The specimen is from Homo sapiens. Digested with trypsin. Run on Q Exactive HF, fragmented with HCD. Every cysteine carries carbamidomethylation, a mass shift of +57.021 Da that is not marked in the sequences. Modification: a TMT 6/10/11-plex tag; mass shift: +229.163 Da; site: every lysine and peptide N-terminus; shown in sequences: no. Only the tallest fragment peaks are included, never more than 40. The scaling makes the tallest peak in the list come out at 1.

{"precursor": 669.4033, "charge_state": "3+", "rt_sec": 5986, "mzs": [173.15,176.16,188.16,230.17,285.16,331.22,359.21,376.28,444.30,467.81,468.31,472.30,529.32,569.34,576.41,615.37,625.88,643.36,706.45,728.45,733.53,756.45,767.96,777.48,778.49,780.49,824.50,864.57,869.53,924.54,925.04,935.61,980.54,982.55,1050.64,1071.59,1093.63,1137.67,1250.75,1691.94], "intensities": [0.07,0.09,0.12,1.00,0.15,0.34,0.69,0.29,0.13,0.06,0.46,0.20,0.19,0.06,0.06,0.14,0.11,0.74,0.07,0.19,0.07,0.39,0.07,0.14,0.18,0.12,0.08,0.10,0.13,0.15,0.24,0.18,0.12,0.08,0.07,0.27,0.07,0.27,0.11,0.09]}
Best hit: EIGNIISDAMKK (0.99)
Modifications: only the fixed ones; Molecular formula: C80[13C]12H159N18[15N]3O25S; Bond coverage: 11 of 11; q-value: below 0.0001; Source protein: 60 kDa heat shock protein, mitochondrial (HSPD1, P10809); Species: Homo sapiens; Neutral mass: 2005.188 Da
Peak assignments: 376.28 (y_1), 733.53 (y_2), 864.57 (y_3), 935.61 (y_4), 468.31 (y_4^2), 1050.64 (y_5), 1137.67 (y_6), 569.34 (y_6^2), 1250.75 (y_7), 625.88 (y_7^2), 767.96 (y_10^2), 824.50 (y_11^2), 359.21 (b_1), 472.30 (b_2), 529.32 (b_3), 643.36 (b_4), 756.45 (b_5), 869.53 (b_6), 1071.59 (b_8), 331.22 (a_1), 444.30 (a_2), 615.37 (a_4), 728.45 (a_5), 285.16 (int. IGN), 230.17 (cleaved tag)